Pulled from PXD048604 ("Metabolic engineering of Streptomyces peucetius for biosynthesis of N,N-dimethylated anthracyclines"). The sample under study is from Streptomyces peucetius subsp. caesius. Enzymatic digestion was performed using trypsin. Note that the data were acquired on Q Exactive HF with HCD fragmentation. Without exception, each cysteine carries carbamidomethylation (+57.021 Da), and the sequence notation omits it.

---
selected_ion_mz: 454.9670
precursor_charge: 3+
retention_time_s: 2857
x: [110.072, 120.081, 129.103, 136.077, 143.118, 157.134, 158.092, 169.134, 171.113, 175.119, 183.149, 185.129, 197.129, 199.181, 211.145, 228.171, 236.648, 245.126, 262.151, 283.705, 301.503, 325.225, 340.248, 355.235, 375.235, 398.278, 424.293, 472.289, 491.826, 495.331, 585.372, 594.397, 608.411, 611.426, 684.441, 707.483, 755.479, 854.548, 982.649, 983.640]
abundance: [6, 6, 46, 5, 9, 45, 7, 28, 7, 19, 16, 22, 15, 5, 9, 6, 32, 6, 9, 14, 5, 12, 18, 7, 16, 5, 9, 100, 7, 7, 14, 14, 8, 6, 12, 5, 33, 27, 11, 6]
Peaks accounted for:
  175.119 y1 +R
  262.151 y2 +S
  375.235 y3 +L
  472.289 y4 +P
  236.648 y4++
  585.372 y5 +L
  684.441 y6 +V
  755.479 y7 +A
  854.548 y8 +V
  982.649 y9 +K
  491.826 y9++
  185.129 b2 +LA
  608.411 b6
  158.092 y1-NH3
  245.126 y2-NH3
  157.134 a2
  143.118 int(VA-CO)
  169.134 int(PV-CO)
  171.113 int(VA)
  183.149 int(LP-CO)
  197.129 int(PV)
  211.145 int(LP)
  228.171 int(VK)
  325.225 int(PVK)
  398.278 int(VKVA)
  424.293 int(PVKV)
  495.331 int(PVKVA)
  594.397 int(PVKVAV)
Possible peptides:
1. LAPVKVAVLPLSR (prob. 0.99)
Precursor error: +2.4 ppm | Explained intensity: 80% | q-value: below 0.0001 | Taxon: Streptomyces peucetius | Observed mass: 1361.879 Da | Residues the ladder does not order: L1-A2, P3-V4